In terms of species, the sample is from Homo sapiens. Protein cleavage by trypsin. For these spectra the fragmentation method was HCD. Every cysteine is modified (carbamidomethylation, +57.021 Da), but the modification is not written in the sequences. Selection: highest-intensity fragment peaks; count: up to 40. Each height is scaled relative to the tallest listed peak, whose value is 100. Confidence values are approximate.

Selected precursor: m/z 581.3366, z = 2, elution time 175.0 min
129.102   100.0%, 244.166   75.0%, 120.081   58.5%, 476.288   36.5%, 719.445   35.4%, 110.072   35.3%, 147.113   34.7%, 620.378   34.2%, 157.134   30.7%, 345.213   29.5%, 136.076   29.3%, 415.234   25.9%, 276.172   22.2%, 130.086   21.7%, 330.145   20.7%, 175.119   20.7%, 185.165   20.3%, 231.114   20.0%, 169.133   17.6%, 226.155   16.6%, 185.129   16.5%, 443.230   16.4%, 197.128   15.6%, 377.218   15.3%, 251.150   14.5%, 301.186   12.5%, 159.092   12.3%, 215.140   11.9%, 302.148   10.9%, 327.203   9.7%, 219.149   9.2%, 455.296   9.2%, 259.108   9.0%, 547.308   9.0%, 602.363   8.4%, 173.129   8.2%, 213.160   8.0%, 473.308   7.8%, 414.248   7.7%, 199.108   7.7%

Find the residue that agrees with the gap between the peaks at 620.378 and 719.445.
Taking the difference yields 99.067, in agreement with valine (V), residue mass 99.068.

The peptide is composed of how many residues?
Residue count: 10.

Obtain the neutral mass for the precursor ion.
In daltons, 1160.659, from (m/z − 1.00728) × 2.

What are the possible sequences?
(pyro)-QFAIVFKTPK
How sure: 99%
Other possibilities: n/a

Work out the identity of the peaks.
120.081 = imm(F) | 129.102 = y1-18 | 130.086 = y1-17 | 147.113 = y1 | 157.134 = int(AI-28) | 185.129 = int(AI) | 185.165 = int(IV-28) | 199.108 = int(TP) | 213.160 = int(IV) | 226.155 = y2-18 | 231.114 = a2 | 244.166 = y2 | 259.108 = b2 | 276.172 = int(FK) | 302.148 = a3 | 327.203 = y3-18 | 330.145 = b3 | 345.213 = y3 | 377.218 = int(FKT) | 415.234 = a4 | 443.230 = b4 | 455.296 = y4-18 | 473.308 = y4 | 476.288 = int(VFKT) | 602.363 = y5-18 | 620.378 = y5 | 719.445 = y6